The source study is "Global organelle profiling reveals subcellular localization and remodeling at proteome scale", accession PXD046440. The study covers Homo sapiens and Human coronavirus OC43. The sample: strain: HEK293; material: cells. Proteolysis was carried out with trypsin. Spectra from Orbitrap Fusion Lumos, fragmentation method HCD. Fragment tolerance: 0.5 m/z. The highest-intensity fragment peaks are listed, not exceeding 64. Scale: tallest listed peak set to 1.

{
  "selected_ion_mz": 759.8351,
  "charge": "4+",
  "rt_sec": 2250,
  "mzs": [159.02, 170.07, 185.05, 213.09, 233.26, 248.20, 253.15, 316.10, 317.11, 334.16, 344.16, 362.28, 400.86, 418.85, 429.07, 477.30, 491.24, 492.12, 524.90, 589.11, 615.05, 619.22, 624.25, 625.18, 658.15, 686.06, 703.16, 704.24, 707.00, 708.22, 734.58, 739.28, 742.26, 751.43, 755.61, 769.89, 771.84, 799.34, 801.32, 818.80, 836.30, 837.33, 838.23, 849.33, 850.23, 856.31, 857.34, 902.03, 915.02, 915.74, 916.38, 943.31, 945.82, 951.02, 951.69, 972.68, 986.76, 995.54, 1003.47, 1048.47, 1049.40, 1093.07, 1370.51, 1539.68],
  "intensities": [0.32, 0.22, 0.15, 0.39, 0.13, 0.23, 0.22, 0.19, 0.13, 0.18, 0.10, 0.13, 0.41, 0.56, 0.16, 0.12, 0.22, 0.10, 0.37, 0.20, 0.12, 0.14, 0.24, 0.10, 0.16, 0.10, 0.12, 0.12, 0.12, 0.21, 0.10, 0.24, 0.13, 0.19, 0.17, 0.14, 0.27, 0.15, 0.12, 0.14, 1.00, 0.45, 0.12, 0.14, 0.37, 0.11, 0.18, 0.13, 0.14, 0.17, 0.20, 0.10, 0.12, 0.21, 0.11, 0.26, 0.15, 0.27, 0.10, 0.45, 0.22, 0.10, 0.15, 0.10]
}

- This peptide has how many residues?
  Residue count: 25.

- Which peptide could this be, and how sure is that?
  WM(ox)NVGHEEEELKPYTEPDPDFNDTK [0.98]

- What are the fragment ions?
  Imm-W at 159.02; y2 at 248.20; b2-H2O at 316.10; b2 at 334.16; y7++ at 418.85; y4 at 477.30; y9++ at 524.90; y5 at 624.25; y5 13C at 625.18; b18+++ at 734.58; y6 at 739.28; precursor-H2O++++ at 755.61; y13++ at 769.89; y7 at 836.30; y7 13C at 837.33; y23+++ at 902.03; y24+++ at 951.02; y9 at 1048.47; y9 13C at 1049.40; b11 at 1370.51

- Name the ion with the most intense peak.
  What appears at m/z 836.30 is y7, namely the last 7 residues (PDFNDTK), charge 1+.

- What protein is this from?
  Serine/threonine-protein kinase MARK1 (MARK1, Q9P0L2, Homo sapiens), residues 310 to 334.

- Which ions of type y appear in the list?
  y2, y4, y5, y6, y7, y9, y13, y23 and y24.

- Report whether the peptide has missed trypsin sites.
  No site was missed.